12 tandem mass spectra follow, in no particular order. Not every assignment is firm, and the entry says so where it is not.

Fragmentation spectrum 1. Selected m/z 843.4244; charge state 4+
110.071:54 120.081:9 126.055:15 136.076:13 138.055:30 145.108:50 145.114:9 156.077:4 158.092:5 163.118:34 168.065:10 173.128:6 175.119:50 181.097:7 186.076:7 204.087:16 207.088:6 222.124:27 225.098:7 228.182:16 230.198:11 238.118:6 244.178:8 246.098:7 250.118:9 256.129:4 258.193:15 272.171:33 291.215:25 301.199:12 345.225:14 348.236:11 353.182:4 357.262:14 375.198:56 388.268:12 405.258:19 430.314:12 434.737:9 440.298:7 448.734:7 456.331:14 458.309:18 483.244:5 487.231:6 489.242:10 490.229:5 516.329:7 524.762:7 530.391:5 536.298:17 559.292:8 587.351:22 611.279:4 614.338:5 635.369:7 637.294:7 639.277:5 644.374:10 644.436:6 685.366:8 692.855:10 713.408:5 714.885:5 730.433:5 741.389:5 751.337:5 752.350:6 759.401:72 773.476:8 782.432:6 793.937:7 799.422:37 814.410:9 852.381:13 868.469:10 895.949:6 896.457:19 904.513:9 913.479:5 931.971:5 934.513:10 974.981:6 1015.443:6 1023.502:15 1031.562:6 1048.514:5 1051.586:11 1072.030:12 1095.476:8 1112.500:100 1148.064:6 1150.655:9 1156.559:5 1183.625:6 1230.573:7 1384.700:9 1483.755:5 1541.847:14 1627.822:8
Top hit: none found

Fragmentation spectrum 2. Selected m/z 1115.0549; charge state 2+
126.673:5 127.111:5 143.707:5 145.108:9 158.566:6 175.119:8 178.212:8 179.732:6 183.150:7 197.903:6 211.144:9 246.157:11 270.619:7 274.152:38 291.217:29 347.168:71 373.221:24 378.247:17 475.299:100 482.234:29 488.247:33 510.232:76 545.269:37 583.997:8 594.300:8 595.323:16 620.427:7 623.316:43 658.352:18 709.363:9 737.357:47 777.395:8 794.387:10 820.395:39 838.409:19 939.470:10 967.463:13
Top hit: not identified

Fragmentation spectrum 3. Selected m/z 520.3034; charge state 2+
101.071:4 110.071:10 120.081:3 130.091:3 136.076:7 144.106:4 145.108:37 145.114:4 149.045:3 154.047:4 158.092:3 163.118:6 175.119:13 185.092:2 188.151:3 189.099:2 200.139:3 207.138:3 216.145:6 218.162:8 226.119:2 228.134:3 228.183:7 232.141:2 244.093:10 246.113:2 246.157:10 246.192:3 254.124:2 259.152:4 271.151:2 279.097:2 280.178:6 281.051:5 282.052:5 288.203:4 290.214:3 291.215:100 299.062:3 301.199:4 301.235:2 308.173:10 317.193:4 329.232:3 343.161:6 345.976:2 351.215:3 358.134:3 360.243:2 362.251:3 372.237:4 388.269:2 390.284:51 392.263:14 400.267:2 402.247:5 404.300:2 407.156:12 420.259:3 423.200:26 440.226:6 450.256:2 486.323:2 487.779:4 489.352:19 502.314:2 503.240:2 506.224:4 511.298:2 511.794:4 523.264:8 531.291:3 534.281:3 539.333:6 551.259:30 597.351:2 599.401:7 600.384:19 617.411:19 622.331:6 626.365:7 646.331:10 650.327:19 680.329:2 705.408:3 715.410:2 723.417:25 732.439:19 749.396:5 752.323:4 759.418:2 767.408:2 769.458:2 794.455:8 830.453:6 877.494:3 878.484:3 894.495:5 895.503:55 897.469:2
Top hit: (itraq4)-TAPSFTK(itraq4)
Confidence: probable
Also possible: nothing close
Chemical formula: C42[13C]6H78N10[15N]2O13
Share of listed intensity explained: 30%
Protein: Protein-associating with the carboxyl-terminal domain of ezrin (Scyl3, Q9DBQ7)
Taxon: Mus musculus
Order not shown by the fragments: none
Interpreted peaks: y1 at 291.215; y2 at 392.263; y3 at 539.333; y4 at 626.365; y5 at 723.417; y6 at 794.455; b1 at 246.157; b2 at 317.193; b6 at 749.396; y5-H2O at 705.408; a1 at 218.162; p-H2O++ at 511.298; p-NH3++ at 511.794; F immonium at 120.081; intact tag at 145.108

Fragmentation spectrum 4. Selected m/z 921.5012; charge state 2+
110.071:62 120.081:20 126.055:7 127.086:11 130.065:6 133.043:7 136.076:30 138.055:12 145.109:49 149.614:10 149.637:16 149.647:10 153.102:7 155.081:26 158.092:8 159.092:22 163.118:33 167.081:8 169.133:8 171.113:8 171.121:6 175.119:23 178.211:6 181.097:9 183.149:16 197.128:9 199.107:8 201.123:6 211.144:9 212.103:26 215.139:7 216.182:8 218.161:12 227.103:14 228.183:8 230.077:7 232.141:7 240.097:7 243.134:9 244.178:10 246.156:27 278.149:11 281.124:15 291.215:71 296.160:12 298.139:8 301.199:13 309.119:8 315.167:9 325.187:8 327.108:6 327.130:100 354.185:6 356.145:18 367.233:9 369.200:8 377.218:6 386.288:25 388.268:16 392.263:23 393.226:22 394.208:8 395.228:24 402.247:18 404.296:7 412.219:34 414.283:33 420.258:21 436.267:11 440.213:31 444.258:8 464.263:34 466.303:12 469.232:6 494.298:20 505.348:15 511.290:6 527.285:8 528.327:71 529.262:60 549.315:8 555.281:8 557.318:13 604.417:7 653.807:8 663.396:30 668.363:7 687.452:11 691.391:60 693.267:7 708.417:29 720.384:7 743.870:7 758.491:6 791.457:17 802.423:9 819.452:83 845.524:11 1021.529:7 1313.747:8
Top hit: no peptide assigned

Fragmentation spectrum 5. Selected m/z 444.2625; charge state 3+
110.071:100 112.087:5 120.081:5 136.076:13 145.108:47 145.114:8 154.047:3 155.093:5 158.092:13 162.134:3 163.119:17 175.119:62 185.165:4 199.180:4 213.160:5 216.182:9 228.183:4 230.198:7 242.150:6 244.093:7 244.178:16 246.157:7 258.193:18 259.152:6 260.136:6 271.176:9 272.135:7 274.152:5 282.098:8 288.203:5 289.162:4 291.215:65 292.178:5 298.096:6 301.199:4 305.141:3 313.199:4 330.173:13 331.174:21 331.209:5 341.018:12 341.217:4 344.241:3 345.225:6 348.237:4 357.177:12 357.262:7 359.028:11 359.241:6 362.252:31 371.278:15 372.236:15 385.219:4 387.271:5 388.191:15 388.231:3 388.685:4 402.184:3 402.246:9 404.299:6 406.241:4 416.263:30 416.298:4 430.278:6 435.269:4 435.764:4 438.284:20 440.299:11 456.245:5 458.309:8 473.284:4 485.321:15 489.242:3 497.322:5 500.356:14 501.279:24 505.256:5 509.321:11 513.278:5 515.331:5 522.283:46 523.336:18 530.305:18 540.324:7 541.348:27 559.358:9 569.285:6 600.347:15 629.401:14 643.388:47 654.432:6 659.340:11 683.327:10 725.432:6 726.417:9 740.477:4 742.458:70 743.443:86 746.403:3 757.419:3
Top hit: not identified

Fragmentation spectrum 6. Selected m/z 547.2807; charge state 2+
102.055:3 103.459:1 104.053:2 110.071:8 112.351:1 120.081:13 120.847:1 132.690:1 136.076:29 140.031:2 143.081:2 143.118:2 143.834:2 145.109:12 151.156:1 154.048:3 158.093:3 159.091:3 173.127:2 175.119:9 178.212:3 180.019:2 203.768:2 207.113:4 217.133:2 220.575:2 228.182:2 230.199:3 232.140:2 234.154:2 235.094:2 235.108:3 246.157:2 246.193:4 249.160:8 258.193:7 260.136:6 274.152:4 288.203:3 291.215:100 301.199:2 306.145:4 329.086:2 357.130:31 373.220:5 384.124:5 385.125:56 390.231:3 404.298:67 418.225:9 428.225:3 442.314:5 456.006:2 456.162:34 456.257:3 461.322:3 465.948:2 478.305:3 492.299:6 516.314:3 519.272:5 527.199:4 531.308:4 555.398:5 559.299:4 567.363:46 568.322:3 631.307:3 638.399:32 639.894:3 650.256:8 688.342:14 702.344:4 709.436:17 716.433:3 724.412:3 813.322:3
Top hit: no reliable match

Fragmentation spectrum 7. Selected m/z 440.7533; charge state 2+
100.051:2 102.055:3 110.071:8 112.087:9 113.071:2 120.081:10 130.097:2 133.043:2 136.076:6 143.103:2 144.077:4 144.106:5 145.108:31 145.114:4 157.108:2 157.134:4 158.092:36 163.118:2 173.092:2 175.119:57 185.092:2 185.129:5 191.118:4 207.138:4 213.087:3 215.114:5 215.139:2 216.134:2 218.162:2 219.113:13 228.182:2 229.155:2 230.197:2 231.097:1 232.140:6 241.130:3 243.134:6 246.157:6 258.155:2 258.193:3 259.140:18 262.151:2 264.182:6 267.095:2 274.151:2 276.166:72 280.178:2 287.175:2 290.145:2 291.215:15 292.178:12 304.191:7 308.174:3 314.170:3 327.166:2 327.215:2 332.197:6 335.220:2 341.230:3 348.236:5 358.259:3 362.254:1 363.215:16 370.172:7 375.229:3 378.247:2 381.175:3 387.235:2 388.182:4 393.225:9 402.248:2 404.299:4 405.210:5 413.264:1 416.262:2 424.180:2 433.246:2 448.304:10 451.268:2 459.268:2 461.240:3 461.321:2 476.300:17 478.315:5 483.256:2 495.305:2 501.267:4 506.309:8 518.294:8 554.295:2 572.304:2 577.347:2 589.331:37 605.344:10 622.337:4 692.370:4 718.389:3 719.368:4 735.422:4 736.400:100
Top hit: unidentified

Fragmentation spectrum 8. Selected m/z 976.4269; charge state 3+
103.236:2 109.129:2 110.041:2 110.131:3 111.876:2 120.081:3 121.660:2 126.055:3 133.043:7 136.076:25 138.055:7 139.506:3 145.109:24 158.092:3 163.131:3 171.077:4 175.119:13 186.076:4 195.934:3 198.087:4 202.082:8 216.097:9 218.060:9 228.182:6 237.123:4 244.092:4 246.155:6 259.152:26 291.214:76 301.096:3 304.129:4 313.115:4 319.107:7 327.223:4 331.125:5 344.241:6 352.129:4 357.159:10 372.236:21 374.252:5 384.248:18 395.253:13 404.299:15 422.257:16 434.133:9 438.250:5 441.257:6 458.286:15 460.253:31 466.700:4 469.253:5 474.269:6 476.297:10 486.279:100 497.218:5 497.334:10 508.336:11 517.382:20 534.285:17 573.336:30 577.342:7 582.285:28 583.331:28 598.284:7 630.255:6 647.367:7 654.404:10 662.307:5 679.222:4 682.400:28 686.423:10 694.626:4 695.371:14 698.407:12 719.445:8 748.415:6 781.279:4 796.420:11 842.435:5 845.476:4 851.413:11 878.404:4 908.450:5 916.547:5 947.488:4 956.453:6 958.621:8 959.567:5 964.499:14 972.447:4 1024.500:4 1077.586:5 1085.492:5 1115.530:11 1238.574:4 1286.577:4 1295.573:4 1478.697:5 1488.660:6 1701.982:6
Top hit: no confident match

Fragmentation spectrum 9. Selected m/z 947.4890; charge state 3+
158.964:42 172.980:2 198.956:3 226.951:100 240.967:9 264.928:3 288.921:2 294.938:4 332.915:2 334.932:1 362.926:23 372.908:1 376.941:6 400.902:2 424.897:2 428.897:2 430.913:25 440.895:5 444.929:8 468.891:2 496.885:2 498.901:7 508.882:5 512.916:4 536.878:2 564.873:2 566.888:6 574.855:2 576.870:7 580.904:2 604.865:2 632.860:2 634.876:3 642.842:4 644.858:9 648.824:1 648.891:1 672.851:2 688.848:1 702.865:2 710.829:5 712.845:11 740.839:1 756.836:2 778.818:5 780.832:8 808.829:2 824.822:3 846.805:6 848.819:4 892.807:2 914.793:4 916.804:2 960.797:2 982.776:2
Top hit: not identified

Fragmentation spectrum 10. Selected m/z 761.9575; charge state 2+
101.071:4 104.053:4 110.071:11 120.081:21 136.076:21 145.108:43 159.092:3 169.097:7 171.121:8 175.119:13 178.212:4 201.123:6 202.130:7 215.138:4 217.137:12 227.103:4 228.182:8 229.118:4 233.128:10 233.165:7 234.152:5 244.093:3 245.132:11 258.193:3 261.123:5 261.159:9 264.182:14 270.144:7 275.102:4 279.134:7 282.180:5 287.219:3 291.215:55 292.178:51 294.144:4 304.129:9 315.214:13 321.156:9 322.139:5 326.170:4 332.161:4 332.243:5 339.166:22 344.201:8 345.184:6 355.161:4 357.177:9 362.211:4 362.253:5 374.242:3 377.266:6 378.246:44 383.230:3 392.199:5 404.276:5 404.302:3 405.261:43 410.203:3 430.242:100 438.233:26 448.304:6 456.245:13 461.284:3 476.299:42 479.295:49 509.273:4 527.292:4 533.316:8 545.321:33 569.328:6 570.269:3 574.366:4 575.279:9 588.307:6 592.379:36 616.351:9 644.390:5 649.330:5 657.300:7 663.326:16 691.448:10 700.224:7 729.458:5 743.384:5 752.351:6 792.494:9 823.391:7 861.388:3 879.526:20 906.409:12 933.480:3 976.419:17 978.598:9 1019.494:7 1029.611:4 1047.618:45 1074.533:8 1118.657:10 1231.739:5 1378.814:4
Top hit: none found

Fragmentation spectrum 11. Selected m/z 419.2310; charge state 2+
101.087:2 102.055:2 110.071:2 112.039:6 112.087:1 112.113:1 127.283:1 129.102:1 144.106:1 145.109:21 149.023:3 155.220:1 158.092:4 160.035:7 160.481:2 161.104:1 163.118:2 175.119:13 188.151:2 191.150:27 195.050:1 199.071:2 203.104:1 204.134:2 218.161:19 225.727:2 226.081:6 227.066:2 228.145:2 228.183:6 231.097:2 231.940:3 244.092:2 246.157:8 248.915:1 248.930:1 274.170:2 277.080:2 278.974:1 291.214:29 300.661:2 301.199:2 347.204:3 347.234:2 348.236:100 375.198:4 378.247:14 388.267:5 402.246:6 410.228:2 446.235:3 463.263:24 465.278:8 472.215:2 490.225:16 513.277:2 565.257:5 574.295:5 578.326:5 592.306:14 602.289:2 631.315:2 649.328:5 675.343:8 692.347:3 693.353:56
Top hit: (itraq4)-TGTSTAR
Confidence: uncertain
Also possible: nothing close
Interpreted peaks: y1 at 175.119; y3 at 347.204; b1 at 246.157; b5 at 592.306; y1-NH3 at 158.092; y2-H2O at 228.145; b5-H2O at 574.295; a1 at 218.161; p-H2O++ at 410.228; R-NH3 immonium at 112.087; intact tag at 145.109

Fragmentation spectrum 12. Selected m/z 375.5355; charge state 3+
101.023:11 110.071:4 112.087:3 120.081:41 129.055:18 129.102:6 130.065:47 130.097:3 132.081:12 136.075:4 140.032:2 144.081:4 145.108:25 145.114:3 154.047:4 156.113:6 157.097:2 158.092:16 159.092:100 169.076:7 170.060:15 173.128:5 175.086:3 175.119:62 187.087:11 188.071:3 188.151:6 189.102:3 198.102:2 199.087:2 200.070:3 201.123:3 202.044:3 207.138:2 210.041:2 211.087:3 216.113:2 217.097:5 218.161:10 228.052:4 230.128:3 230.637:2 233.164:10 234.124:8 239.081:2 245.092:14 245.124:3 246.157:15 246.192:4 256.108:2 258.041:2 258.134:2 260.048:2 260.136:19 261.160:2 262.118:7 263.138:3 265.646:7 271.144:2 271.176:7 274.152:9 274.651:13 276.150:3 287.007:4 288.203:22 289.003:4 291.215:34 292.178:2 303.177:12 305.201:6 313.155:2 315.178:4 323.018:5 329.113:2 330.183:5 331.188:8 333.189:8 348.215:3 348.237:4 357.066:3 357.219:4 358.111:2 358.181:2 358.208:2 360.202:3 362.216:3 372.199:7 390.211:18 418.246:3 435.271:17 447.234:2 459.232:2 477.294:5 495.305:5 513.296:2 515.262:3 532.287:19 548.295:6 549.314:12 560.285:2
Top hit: (itraq4)-TSGWNFLR
Confidence: secure
Also possible: nothing close
Chemical formula: C49[13C]3H77N14[15N]O13
Share of listed intensity explained: 49%
Protein: Epididymal protein 13 (Eddm13, E9Q7F5)
Taxon: Mus musculus
Order not shown by the fragments: none
Interpreted peaks: y1 at 175.119; y2 at 288.203; y3 at 435.271; y4 at 549.314; b1 at 246.157; b2 at 333.189; b3 at 390.211; y1-NH3 at 158.092; y2-NH3 at 271.176; y3-NH3 at 418.246; y4-NH3 at 532.287; b2-H2O at 315.178; b3-H2O at 372.199; a1 at 218.161; a3 at 362.216; int(FL-CO) at 233.164; int(NF-CO) at 234.124; int(FL) at 261.160; int(NF) at 262.118; R-NH3 immonium at 112.087; F immonium at 120.081; W immonium at 159.092; intact tag at 145.108

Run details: Source species: Mus musculus. Recorded for this sample: material: sperm; itraq mix: Cmtm4 knockout and wild type. Enzyme used for proteolysis: trypsin. Instrument for these spectra: Q Exactive.